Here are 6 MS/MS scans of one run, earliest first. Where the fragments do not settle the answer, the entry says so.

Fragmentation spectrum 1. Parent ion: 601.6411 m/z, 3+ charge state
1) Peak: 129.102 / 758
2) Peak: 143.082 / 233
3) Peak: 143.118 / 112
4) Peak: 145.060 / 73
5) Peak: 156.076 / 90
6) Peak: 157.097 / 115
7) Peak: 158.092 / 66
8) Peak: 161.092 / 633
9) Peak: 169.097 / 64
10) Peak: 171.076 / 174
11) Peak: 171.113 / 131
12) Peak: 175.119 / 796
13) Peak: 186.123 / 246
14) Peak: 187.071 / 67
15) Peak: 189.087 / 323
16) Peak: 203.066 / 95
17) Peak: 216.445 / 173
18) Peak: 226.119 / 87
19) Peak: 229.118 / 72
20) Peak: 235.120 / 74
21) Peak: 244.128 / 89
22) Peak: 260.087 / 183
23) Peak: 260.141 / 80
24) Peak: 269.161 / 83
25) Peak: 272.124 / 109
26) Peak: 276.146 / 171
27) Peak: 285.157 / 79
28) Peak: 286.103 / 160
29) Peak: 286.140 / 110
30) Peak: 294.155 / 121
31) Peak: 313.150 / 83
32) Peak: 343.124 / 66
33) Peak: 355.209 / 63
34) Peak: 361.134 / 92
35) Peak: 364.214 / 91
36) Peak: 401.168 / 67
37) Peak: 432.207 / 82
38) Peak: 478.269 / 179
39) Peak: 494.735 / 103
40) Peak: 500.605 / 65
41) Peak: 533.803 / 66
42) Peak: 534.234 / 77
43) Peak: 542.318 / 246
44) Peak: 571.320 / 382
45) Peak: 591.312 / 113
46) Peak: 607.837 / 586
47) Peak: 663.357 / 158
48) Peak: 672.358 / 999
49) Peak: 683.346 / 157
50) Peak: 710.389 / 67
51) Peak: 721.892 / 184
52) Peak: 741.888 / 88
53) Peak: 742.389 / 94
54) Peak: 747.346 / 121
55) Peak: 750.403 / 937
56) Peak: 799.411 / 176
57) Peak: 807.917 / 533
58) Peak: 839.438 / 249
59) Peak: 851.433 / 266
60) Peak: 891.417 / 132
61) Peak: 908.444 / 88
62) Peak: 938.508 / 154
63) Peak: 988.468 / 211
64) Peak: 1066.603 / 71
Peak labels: 672.358 is y11++; 750.403 is y13++; 175.119 is y1; 129.102 is internal GV-CO; 161.092 is a2; 607.837 is y10++; 807.917 is y14++; 571.320 is y5; 189.087 is b2; 851.433 is y15++; 839.438 is y7-NH3; 542.318 is y9++; 721.892 is y12++; 260.087 is internal SDG; 478.269 is y8++; 799.411 is y14-NH3++; 171.076 is b2-H2O; 286.103 is b3-H2O; 663.357 is y11-H2O++; 938.508 is y8-NH3; 171.113 is internal VA; 157.097 is internal GV; 143.118 is internal VA-CO; 286.140 is internal GVE; 272.124 is internal DGV; 203.066 is internal SD; 742.389 is y13-NH3++ isotope; 361.134 is b4; 364.214 is y6++; 741.888 is y13-NH3++; 260.141 is internal MK; 229.118 is internal VE; 1066.603 is y9-NH3; 401.168 is internal DGVE; 710.389 is y6-NH3; 343.124 is b4-H2O; 158.092 is y1-NH3; 533.803 is y9-NH3++; 500.605 is y13+++; 355.209 is y6-H2O++
Top hit: TSDGVEMKVERPVAER (near certain, 99%)

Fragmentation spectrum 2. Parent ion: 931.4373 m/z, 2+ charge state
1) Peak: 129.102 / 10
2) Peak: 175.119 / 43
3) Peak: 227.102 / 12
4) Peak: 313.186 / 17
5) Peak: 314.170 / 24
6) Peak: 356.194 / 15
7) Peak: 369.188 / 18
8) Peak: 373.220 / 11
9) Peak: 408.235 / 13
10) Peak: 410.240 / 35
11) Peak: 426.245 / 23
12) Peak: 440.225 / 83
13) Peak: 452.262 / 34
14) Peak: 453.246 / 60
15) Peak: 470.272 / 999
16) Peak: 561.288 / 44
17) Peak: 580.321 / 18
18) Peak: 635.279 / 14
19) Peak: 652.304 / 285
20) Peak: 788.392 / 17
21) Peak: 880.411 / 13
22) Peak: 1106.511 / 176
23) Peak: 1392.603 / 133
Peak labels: 470.272 is y4; 652.304 is internal PDRPAD; 1392.603 is b13; 440.225 is internal DRPA; 453.246 is y4-NH3; 561.288 is y10++; 175.119 is y1; 452.262 is y4-H2O; 369.188 is internal PDR; 788.392 is y14++; 356.194 is y3-NH3; 227.102 is internal PE; 373.220 is y3
Top hit: GNDPELDPDRPADPPTR (very likely, 90%)

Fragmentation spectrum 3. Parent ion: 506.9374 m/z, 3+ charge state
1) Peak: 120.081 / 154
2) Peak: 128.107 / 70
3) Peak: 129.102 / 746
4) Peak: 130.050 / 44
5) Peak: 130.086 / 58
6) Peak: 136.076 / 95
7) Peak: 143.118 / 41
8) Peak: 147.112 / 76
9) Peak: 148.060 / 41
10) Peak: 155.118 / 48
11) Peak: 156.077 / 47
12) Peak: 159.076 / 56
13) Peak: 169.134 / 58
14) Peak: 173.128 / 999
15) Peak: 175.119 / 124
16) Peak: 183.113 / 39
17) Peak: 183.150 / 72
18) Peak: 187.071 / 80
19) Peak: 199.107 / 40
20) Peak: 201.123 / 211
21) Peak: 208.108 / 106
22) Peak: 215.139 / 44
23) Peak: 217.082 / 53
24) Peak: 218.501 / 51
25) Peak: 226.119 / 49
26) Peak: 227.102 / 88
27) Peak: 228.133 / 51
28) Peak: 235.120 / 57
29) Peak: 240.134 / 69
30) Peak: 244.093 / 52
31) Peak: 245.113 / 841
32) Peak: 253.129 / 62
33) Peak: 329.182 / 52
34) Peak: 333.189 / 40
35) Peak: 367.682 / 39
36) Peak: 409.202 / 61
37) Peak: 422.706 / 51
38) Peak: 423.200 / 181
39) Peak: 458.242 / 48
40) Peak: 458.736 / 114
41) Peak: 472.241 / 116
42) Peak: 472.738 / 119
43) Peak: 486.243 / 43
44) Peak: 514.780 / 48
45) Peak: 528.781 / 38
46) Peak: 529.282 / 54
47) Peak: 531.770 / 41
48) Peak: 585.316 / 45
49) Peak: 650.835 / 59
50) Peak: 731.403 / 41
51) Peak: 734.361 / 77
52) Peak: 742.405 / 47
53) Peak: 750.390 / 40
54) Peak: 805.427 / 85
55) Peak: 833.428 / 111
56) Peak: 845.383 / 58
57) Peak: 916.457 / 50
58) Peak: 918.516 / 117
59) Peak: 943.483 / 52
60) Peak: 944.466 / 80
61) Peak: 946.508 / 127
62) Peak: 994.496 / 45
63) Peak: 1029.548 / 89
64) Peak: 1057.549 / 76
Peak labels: 173.128 is a2; 245.113 is y2; 201.123 is b2; 458.736 is b8-NH3++; 227.102 is y2-H2O; 734.361 is internal PVHDRE; 650.835 is y11-H2O++; 329.182 is b3; 228.133 is internal VQ; 916.457 is b8-NH3; 226.119 is internal QP; 458.242 is b8-H2O++; 742.405 is y6; 994.496 is y8; 130.050 is y1-H2O; 148.060 is y1; 531.770 is b9++; 183.113 is b2-H2O
Top hit: TVQPVHDREVLPE (near certain, 99%)

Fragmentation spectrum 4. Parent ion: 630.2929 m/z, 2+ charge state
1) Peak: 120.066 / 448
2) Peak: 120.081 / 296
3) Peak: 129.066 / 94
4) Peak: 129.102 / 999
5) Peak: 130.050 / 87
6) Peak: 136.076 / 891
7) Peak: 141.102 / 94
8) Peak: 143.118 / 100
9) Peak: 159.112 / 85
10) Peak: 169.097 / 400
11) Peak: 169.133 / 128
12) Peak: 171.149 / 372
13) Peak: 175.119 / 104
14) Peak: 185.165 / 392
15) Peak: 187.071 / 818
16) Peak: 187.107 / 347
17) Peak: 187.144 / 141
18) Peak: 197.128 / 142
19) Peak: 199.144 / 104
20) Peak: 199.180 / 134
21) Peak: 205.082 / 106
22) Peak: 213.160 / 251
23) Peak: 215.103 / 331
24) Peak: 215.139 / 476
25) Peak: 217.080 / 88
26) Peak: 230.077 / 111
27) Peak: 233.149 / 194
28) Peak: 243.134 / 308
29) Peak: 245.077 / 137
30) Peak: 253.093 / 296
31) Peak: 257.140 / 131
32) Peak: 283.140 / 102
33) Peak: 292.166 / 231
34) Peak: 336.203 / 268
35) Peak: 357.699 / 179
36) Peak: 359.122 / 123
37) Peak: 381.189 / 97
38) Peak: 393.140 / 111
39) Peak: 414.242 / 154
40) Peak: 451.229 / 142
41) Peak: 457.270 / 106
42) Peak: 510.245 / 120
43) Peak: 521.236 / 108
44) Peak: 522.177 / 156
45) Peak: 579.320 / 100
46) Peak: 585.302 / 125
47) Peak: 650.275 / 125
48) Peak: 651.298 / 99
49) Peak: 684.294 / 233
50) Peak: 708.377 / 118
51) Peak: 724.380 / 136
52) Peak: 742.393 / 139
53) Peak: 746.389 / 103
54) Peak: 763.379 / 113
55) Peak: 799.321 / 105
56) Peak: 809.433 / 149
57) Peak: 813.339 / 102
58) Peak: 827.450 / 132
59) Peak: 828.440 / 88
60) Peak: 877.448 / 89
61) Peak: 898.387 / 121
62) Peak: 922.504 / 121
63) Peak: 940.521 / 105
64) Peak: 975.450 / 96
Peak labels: 136.076 is Y immonium; 215.139 is y2-H2O; 120.066 is y1; 187.107 is a2; 215.103 is b2; 233.149 is y2; 359.122 is internal NDE; 898.387 is b7; 393.140 is internal YND; 521.236 is internal KYND
Top hit: VDYKYNDELT (toss-up, 55%)

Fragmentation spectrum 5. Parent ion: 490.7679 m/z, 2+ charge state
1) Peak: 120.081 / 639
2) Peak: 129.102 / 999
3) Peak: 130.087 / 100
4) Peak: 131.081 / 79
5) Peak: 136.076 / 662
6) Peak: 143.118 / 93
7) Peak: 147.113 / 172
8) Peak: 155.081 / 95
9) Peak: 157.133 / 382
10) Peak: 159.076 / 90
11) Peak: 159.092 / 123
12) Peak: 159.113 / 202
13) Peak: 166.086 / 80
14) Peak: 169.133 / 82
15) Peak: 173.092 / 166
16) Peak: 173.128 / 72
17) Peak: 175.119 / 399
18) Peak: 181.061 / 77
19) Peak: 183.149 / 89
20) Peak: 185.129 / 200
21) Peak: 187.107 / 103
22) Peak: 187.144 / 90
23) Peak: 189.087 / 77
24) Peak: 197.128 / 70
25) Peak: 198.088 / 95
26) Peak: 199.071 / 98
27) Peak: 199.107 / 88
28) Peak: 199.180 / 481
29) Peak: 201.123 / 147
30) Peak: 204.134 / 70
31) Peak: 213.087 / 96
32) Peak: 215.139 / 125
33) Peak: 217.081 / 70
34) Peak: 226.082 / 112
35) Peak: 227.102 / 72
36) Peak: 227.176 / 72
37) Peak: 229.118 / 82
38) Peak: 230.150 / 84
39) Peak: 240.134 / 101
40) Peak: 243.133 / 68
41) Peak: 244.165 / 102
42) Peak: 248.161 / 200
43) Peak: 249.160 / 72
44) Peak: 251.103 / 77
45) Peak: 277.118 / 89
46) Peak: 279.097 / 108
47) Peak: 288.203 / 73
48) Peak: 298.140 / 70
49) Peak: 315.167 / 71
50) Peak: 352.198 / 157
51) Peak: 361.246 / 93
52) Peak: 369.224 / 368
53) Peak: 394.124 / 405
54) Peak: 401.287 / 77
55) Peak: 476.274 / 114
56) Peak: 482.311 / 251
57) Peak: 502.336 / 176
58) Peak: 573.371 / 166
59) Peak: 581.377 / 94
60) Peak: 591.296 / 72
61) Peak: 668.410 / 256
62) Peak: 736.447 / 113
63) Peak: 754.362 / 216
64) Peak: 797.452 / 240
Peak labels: 129.102 is y1-H2O; 136.076 is Y immonium; 199.180 is a2; 394.124 is internal YDD; 754.362 is y6; 248.161 is y2; 147.113 is y1; 476.274 is y4; 130.087 is y1-NH3; 361.246 is y3; 230.150 is y2-H2O; 227.176 is b2; 591.296 is y5
Top hit: IIYDDLTK (very likely, 95%)

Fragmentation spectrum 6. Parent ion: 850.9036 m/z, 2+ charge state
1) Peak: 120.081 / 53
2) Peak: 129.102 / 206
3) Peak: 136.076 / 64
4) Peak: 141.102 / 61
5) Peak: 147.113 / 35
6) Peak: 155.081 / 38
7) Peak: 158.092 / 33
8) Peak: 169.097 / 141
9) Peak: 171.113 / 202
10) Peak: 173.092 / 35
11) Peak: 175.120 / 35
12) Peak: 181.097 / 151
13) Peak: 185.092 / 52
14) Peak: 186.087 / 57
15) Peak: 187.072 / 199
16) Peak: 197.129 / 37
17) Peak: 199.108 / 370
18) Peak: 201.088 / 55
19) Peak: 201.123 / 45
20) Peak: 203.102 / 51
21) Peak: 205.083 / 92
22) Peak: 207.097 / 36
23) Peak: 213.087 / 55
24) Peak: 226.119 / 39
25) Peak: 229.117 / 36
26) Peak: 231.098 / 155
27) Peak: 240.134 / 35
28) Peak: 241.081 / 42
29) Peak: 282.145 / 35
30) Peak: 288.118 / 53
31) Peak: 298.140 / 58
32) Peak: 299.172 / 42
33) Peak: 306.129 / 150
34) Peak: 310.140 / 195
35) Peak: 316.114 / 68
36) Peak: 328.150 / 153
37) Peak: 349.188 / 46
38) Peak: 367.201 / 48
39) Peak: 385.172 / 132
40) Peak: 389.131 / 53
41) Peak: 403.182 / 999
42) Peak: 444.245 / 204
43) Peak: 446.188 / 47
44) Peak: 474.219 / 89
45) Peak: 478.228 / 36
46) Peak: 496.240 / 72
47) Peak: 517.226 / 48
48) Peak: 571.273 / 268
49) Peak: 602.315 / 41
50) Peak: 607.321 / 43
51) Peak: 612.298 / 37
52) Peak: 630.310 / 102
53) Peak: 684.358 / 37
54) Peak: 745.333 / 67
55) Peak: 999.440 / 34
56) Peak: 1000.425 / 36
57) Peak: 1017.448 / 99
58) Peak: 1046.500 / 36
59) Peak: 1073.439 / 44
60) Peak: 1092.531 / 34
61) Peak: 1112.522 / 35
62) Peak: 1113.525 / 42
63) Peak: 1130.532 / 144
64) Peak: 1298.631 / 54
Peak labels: 403.182 is y4; 199.108 is b2-NH3; 571.273 is y6; 187.072 is y2-H2O; 310.140 is internal PTE-H2O; 231.098 is internal TE; 328.150 is internal PTE; 306.129 is y3; 1130.532 is b11; 169.097 is internal PA; 385.172 is y4-H2O; 630.310 is b6; 1017.448 is b10; 205.083 is y2; 474.219 is y5; 496.240 is internal PAPTE; 745.333 is b7; 141.102 is internal PA-CO; 213.087 is internal TE-H2O; 1298.631 is b13; 389.131 is internal SDDA; 288.118 is y3-H2O; 203.102 is internal TE-CO; 517.226 is b5; 446.188 is b4; 201.123 is internal ID-CO; 1113.525 is b11-H2O isotope; 602.315 is a6; 612.298 is b6-H2O; 684.358 is y7; 229.117 is internal ID; 1000.425 is b10-NH3; 1112.522 is b11-H2O; 999.440 is b10-H2O
Top hit: KSDDAIDNSALPAPTEG (near certain, 99%)

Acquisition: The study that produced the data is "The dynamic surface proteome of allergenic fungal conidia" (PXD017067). Experimental condition: organism: Alternaria alternata; material: resting conidia. Enzyme: trypsin. The data come from Q Exactive.